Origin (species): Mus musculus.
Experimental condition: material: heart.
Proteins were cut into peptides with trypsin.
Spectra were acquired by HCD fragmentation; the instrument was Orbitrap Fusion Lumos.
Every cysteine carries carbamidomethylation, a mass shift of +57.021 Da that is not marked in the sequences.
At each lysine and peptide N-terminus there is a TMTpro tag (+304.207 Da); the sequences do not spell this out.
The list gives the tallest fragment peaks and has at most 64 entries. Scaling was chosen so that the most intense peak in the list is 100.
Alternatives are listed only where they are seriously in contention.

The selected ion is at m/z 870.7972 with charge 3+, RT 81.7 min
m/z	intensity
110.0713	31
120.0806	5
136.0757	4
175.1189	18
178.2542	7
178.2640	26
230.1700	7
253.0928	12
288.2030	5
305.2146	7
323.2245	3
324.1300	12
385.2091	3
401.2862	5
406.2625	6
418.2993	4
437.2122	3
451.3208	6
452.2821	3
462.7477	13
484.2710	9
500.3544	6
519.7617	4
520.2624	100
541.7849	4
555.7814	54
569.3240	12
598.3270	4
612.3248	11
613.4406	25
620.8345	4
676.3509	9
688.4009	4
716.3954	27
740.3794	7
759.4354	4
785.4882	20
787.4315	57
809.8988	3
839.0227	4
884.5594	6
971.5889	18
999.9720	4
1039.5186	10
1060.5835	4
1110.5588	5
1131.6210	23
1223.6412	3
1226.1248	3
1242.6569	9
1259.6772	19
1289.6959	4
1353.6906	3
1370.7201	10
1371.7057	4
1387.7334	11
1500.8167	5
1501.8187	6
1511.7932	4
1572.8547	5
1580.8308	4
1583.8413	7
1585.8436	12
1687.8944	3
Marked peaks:
ion	m/z
y_1 +R	175.12
y_2 +L	288.20
y_3 +L	401.29
y_4 +V	500.35
y_5 +I	613.44
y_7 +GD	785.49
y_8 +V	884.56
y_9 +S	971.59
y_10 +C	1131.62
y_11 +Q	1259.68
y_12 +Q	1387.73
y_13 +L	1500.82
b_1 +T	406.26
b_2 +Y	569.32
b_3 +F	716.40
b_4 +A	787.43
b_5++ +H	462.75
b_6 +D	1039.52
b_6++	520.26
b_7 +A	1110.56
b_7++	555.78
b_8 +L	1223.64
b_8++	612.32
b_9++ +Q	676.35
b_10++ +Q	740.38
y_11-NH3	1242.66
y_12-NH3	1370.72
a_3	688.40
a_4	759.44
internal HD	253.09
internal AHD	324.13
internal VGDI	385.21
internal HDAL	437.21
imm. H	110.07
imm. F	120.08
imm. Y	136.08
whole tag	305.21
y_13 isotope	1501.82
Likeliest peptide: TYFAHDALQQCSVGDIVLLR (very high)
Modifications: only the fixed ones
Elemental formula: C110[13C]7H185N29[15N]2O34S
Theoretical neutral mass: 2609.3596 Da
Precursor error: +3.9 ppm
Explained intensity: 80%
Cleavages seen: 18 of 19
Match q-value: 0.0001
Source protein: Small ribosomal subunit protein uS17m (Mrps17, Q9CQE3)
Protein's organism: Mus musculus
Residues whose order the peaks leave open: G14-D15